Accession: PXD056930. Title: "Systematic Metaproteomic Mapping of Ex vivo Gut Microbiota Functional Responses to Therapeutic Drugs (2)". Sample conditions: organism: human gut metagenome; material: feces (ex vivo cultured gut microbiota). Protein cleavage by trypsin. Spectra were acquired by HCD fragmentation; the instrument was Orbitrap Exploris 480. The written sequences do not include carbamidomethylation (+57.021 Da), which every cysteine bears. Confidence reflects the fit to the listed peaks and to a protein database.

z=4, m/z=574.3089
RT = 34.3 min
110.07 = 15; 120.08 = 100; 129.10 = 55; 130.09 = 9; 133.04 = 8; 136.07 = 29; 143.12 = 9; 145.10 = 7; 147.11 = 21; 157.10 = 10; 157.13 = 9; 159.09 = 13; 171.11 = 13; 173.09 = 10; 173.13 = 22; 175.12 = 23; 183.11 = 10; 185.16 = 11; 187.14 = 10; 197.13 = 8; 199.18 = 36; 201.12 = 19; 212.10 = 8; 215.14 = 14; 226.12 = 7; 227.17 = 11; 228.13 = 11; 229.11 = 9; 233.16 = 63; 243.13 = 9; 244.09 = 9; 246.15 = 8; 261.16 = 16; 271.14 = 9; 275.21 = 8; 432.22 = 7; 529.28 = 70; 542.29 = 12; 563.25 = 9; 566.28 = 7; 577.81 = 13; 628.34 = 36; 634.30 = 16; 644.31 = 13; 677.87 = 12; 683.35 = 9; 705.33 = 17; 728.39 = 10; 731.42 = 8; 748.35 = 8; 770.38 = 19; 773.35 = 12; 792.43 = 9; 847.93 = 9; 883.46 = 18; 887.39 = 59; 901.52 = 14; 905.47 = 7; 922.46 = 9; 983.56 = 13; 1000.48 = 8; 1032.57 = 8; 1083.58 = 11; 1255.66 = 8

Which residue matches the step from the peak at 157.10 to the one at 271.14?
The two peaks differ by 114.04; this matches asparagine (N), residue mass 114.04.

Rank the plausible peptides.
VGNPTIEGATVTATVLSHGRGEK
Certainty: secure, 99%

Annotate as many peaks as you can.
129.10 [a2], 628.34 [y12 2+], 147.11 [y1], 770.38 [y7], 883.46 [y8], 110.07 [imm H], 577.81 [y11 2+], 677.87 [y13 2+], 542.29 [y10 2+], 1083.58 [y10], 157.10 [b2], 728.39 [y14 2+], 683.35 [y6], 847.93 [y17-H2O 2+], 130.09 [y1-NH3], 922.46 [b10-H2O], 792.43 [y16 2+], 271.14 [b3], 1255.66 [y12]

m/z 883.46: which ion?
Ion y8 is the peak at m/z 883.46: the last 8 residues (LSHGRGEK), charge 1+.

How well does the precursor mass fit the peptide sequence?
Error in ppm: +1.7 (calculated m/z 574.3079).